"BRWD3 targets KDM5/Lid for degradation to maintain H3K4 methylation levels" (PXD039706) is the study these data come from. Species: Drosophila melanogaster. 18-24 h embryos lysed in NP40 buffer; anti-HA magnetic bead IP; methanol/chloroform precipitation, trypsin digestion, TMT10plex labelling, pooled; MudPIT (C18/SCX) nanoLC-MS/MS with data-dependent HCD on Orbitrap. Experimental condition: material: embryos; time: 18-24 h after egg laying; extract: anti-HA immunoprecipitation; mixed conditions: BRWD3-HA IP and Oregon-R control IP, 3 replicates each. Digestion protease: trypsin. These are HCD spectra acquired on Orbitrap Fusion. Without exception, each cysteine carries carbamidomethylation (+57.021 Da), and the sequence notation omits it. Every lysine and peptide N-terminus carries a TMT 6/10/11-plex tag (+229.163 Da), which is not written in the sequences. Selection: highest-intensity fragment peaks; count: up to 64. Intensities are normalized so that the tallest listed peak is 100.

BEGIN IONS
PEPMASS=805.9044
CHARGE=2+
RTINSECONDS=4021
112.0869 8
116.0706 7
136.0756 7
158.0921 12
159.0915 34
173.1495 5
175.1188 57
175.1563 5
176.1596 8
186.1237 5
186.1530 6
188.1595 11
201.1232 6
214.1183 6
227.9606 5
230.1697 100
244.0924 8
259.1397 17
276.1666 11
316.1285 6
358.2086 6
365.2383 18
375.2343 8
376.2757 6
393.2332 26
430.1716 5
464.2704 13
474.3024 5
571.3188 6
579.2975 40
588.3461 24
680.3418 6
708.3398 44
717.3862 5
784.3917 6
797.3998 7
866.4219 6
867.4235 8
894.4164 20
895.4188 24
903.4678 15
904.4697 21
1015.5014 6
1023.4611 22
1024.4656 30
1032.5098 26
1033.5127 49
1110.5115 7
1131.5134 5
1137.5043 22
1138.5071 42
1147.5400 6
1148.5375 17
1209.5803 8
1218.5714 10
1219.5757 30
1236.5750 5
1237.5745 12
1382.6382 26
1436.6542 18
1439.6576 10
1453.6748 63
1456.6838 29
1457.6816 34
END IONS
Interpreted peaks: y1 +R (175.1188), y2 +T (276.1666), y3 +V (375.2343), y4 +V (474.3024), y5 +N (588.3461), y6 +E (717.3862), y7 +W (903.4678), y8 +E (1032.5098), y9 +D (1147.5400), y10 +A (1218.5714), b1 +Y (393.2332), b2 +A (464.2704), b3 +D (579.2975), b4 +E (708.3398), b5 +W (894.4164), b6 +E (1023.4611), b7 +N (1137.5043), b8 +V (1236.5750), y1-NH3 (158.0921), y2-NH3 (259.1397), y3-NH3 (358.2086), y5-NH3 (571.3188), a1 (365.2383), a4 (680.3418), a5 (866.4219), NV-CO internal (186.1237), VT internal (201.1232), NV internal (214.1183), EN internal (244.0924), EW internal (316.1285), WEN internal (430.1716), immonium R-NH3 (112.0869), immonium Y (136.0756), immonium W (159.0915), intact tag (230.1697)
Suggested sequence: YADEWENVVTR
P(correct): 99%
Not ruled out: none found
Modifications: only the fixed ones | Molecular formula: C69[13C]4H108N17[15N]O23 | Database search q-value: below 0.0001 | Protein match: Isoleucine--tRNA ligase, cytoplasmic (IleRS, Q8MSW0) | Residues: 135-145 | Taxon: Drosophila melanogaster | Observed mass: 1609.794 Da | Residues the ladder does not order: none